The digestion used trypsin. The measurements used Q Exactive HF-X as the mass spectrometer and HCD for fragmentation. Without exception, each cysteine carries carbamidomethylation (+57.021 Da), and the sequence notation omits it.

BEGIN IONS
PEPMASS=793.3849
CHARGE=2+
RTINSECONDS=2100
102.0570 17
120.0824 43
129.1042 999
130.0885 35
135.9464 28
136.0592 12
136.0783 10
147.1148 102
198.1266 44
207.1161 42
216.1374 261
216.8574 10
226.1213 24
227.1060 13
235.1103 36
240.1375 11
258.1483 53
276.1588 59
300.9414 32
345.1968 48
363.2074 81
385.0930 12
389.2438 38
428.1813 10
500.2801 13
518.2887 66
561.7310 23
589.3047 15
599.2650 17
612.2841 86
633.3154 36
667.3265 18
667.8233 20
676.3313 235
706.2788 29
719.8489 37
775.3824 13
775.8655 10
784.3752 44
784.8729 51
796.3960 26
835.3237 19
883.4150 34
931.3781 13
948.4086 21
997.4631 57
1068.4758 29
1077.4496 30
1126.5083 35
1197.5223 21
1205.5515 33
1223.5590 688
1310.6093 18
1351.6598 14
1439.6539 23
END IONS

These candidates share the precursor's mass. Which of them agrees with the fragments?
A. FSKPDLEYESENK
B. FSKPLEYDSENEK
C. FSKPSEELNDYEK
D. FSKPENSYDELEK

D, that is, FSKPENSYDELEK. Matches among the b and y ions: 10 for A, 12 for B, 12 for C and 21 for D.

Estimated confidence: 99%
Peak annotations: y1 (147.11), y2 (276.16), y3 (389.24), y4 (518.29), y5 (633.32), y7 (883.42), y8 (997.46), y9 (1126.51), y10 (1223.56), y10(2+) (612.28), y11 (1351.66), y11(2+) (676.33), y12(2+) (719.85), b2 (235.11), b3 (363.21), b5 (589.30), b9 (1068.48), b10 (1197.52), b10(2+) (599.27), b11 (1310.61), b12 (1439.65), y1-H2O (129.10), y1-NH3 (130.09), y2-H2O (258.15), y4-H2O (500.28), y10-H2O (1205.55), y11-H2O(2+) (667.33), y11-NH3(2+) (667.82), b3-H2O (345.20), a2 (207.12), p-H2O(2+) (784.38), p-NH3(2+) (784.87), int. SK-H2O (198.13), int. SK (216.14), int. PE (227.11), int. PENS (428.18), int. PENSYD (706.28), immonium E (102.06), immonium F (120.08), immonium Y (136.08)